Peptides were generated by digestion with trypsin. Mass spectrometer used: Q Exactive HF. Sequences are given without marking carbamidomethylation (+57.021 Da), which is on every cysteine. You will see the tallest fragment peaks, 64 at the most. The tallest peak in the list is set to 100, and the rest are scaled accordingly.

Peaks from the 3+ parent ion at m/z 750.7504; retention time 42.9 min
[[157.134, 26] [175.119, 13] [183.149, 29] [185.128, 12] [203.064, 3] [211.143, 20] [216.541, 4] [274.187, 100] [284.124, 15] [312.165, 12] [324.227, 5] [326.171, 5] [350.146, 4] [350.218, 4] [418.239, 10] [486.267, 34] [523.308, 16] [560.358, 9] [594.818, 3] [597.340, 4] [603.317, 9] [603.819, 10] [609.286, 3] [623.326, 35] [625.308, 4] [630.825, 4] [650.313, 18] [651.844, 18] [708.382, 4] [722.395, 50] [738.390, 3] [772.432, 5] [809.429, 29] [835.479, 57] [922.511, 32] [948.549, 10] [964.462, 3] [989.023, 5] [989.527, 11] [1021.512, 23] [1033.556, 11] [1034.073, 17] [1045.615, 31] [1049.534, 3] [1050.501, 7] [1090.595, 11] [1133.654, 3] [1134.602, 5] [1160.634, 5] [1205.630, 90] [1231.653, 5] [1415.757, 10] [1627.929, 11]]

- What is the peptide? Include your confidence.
  ALGGAARPDLPADPIIVHPDVR
Estimated confidence: secure, 99%
Next best: nothing close

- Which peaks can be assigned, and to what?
  y1	175.119
y2	274.187
y4	486.267
y5	623.326
y5(2+)	312.165
y6	722.395
y7	835.479
y7(2+)	418.239
y8	948.549
y9	1045.615
y9(2+)	523.308
y10	1160.634
y20(2+)	1033.556
b2	185.128
b7	597.340
b9	809.429
b10	922.511
b12	1090.595
b13	1205.630
b13(2+)	603.317
b14(2+)	651.844
b15	1415.757
b15(2+)	708.382
b17	1627.929
b20(2+)	989.023
a2	157.134
int LP-28	183.149
int LP	211.143
int PAD	284.124
int PII	324.227
int PDL	326.171
int HPD	350.146
int IVH	350.218
int PIIVH	560.358
int PDLPAD	609.286
b13(2+) 13C	603.819
b20(2+) 13C	989.527

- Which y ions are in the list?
  y1, y2, y4, y5, y6, y7, y8, y9, y10 and y20.

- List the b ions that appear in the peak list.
  b2, b7, b9, b10, b12, b13, b14, b15, b17 and b20.

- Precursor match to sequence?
  Referenced to the computed m/z of 750.7500, the error is +0.6 ppm.